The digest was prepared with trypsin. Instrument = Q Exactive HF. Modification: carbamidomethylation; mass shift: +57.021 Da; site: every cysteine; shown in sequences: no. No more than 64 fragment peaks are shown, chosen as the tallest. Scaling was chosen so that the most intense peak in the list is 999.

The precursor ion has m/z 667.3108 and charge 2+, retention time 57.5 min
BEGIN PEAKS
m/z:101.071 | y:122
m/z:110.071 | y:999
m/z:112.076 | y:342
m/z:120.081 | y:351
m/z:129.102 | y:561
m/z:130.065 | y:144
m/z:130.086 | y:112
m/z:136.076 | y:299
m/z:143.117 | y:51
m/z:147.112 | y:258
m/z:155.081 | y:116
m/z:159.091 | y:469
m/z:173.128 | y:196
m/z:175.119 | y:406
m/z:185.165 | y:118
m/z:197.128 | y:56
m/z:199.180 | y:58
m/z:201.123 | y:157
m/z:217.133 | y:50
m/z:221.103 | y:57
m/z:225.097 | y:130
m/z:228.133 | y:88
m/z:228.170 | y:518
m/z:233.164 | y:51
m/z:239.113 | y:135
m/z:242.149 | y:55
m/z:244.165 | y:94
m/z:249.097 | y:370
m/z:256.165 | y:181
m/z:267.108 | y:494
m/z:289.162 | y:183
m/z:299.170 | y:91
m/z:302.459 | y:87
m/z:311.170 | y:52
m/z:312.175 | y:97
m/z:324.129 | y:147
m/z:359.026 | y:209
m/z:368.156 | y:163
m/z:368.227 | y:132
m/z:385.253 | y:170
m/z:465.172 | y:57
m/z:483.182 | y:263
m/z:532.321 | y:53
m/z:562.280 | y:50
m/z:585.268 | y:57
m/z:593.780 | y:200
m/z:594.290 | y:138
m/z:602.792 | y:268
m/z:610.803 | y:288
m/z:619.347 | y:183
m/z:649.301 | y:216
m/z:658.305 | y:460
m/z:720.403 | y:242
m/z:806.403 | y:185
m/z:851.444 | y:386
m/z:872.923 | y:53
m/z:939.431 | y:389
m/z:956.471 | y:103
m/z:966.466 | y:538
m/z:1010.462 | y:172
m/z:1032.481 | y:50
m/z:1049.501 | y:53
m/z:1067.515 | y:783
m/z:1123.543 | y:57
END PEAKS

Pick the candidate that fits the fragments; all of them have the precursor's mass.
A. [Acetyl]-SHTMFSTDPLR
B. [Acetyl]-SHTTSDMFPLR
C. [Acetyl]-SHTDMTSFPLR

Choice C ([Acetyl]-SHTDMTSFPLR). The b and y ions that match come to 7 for A, 8 for B and 12 for C.

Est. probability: 0.99
Fragment annotation: 110.071 imm H, 120.081 imm F, 175.119 y1, 239.113 a2, 249.097 b2-H2O, 267.108 b2, 368.156 b3, 368.227 y3-NH3, 385.253 y3, 465.172 b4-H2O, 483.182 b4, 532.321 y4, 593.780 y10-H2O^2, 602.792 y10^2, 619.347 y5, 658.305 p-H2O^2, 720.403 y6, 851.444 y7, 966.466 y8, 1049.501 y9-H2O, 1067.515 y9